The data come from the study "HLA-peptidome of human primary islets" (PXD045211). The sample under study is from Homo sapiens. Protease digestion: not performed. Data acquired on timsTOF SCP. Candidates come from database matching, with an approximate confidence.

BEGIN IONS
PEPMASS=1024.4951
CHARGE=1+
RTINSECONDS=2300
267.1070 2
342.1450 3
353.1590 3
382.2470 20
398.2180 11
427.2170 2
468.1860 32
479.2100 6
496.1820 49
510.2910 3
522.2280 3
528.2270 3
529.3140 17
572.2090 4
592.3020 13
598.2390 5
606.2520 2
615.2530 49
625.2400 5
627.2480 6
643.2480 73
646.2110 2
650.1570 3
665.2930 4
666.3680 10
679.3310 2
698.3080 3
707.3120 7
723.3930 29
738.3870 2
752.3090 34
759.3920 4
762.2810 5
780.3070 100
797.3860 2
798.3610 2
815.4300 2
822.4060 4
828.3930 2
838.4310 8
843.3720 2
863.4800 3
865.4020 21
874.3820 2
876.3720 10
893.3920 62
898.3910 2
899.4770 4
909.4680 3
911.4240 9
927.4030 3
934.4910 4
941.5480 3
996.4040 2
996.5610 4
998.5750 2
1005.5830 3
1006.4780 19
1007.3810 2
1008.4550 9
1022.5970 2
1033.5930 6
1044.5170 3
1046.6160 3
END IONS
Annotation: 382.25 [y3 +HLI], 529.31 [y4 +F], 666.37 [y5 +H], 723.39 [y6 +G], 838.43 [y7 +D], 909.47 [y8 +A], 496.18 [b5], 643.25 [b6 +F], 780.31 [b7 +H], 893.39 [b8 +L], 625.24 [b6-18], 762.28 [b7-18], 468.19 [a5], 615.25 [a6], 752.31 [a7], 865.40 [a8], 1006.48 [precursor-18], 398.22 [int. FHL], 479.21 [int. GHFH]
Rank 1: DADGHFHLI
Estimated confidence: high, 99%
PTMs: none; Error: +10.2 ppm; Explained intensity: 77%; Protein: Phosphoacetylglucosamine mutase (PGM3, O95394); Residues: 288-296; Taxon: Homo sapiens